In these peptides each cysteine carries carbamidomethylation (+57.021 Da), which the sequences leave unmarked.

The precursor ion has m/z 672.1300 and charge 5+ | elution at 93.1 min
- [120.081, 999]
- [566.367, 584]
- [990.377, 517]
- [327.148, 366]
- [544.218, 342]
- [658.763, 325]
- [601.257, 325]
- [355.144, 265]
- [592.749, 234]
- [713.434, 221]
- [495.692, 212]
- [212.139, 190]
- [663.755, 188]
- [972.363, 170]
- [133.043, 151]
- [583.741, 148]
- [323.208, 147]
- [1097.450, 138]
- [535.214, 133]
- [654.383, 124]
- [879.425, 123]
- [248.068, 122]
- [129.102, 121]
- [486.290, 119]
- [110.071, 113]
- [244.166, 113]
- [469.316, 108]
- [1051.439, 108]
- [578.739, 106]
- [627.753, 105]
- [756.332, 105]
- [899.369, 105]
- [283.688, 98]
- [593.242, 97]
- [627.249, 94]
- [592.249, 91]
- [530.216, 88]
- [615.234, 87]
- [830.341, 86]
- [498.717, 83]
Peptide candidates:
  SCDKTHTCPPCPAPELLGGPSVFLFPPKPK, carrying a sodium ion in place of a proton (+21.982 Da) at an undetermined site [40%]
Neutral mass: 3355.614 Da
Matched peaks:
120.081  Imm-F
566.367  y5
990.377  b8
544.218  b9²⁺
355.144  internal CPP
592.749  b10²⁺
713.434  y6
495.692  b8²⁺
663.755  b11-H2O²⁺
972.363  b8-H2O
133.043  Imm-C(cam)
583.741  b10-H2O²⁺
323.208  internal PPK
535.214  b9-H2O²⁺
248.068  b2
129.102  y1-H2O
110.071  Imm-H
244.166  y2
469.316  y4
283.688  y5²⁺
592.249  b5
830.341  b7

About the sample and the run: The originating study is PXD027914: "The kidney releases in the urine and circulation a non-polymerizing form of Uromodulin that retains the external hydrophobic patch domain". Species of origin: Homo sapiens. Experimental condition: material: urine; method: Orbitrap Exploris 480, FAIMS 3 compensation voltages, 180 min gradient. Digestion of the proteins employed trypsin. Dissociation method: HCD.